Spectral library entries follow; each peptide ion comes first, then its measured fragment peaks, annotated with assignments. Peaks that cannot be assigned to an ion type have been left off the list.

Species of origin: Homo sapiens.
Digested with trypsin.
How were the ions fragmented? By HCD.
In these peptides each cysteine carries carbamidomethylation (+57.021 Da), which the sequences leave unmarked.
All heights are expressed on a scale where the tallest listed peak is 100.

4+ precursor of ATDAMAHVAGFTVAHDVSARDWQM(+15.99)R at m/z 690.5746
110.072	23	imm H
120.082	14	imm F
145.098	25	a2
173.094	16	b2
175.120	6	y1
209.105	24	internal-AH
209.141	5	internal-HV-CO
237.136	11	internal-HV
270.111	15	b3-H2O
288.120	23	b3
308.174	6	internal-AHV
340.146	10	internal-MAH
359.159	18	b4
472.889	27	y11+++
496.572	16	y12+++
529.592	4	y13+++
563.276	11	y14+++
578.268	5	b12-H2O++
582.784	38	y9++
587.272	4	b12++
618.799	13	y22++++
619.055	16	y22++++ 13C
631.303	12	y16+++
636.305	6	y4
640.298	33	y10++
647.560	16	y23++++
647.811	20	y23++++ 13C
654.985	5	y17+++
655.320	11	y17+++ 13C
672.815	5	y24++++
686.083	6	p-H2O++++
686.328	16	p-NH3++++
686.579	16	p-NH3++++ 13C
688.008	10	y18+++
708.830	49	y11++
733.693	38	y19+++
744.350	64	y12++
757.368	20	y20+++
793.880	29	y13++
797.368	5	b8
801.053	12	y21+++
824.734	23	y22+++
844.408	22	y14++
844.905	30	y14++ 13C
863.074	50	y23+++
868.405	6	b9
896.761	16	y24+++
917.947	5	y15++
925.425	4	b10
946.450	35	y16++
973.452	11	y17-NH3++
981.970	100	y17++
1031.503	36	y18++
1100.046	13	y19++
1155.533	14	b22++
Match probability: 0.90

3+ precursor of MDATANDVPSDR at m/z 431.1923
145.098	3	internal-AT-CO
155.082	2	internal-AT-H2O
157.098	2	internal-PS-CO
158.093	4	y1-NH3
173.093	4	internal-AT
175.120	32	y1
185.093	2	internal-PS
186.088	1	internal-AN
203.067	2	internal-SD
219.081	3	a2
230.079	4	internal-ND
237.620	13	y4++
247.076	11	b2
270.110	6	internal-DAT-H2O
273.121	4	y2-NH3
282.111	1	internal-PSD-H2O
288.121	2	internal-DAT
290.147	3	y2
300.121	2	internal-PSD
301.118	3	internal-AND
318.112	5	b3
359.160	4	internal-DATA
360.154	3	y3-NH3
377.180	14	y3
401.151	7	b4-H2O
402.163	7	internal-TAND
419.162	5	b4
456.223	7	y4-H2O
457.208	7	y4-NH3
472.187	3	b5-H2O
474.234	100	y4
490.200	2	b5
573.302	8	y5
587.218	2	b6-NH3
604.241	2	b6
688.334	2	y6
701.260	2	b7-H2O
719.275	5	b7
802.376	2	y7
873.410	2	y8
1291.566	57	p
Match probability: 0.99